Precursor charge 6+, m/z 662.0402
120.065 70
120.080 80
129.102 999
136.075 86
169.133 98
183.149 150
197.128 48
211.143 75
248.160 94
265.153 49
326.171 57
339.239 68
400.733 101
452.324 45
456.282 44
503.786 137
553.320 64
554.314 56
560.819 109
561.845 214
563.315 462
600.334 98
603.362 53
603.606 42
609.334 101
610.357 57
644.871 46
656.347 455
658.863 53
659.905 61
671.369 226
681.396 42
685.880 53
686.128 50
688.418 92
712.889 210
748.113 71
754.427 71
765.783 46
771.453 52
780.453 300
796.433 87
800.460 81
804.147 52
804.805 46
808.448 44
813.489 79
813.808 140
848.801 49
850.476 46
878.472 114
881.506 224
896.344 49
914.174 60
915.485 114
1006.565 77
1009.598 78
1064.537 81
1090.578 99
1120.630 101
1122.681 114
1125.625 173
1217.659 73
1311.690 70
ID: unassigned
Observed mass: 3966.198 Da

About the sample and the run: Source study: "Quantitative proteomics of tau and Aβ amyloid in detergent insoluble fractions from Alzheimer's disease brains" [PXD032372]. Taxon: Homo sapiens. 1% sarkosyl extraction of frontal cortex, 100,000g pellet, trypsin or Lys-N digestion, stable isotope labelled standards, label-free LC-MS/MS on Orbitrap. Recorded for this sample: material: frontal cortex; clinical group: Alzheimer's disease. Protease for the digest: Lys-N. Tandem mass spectra were obtained on Orbitrap Eclipse by means of HCD fragmentation.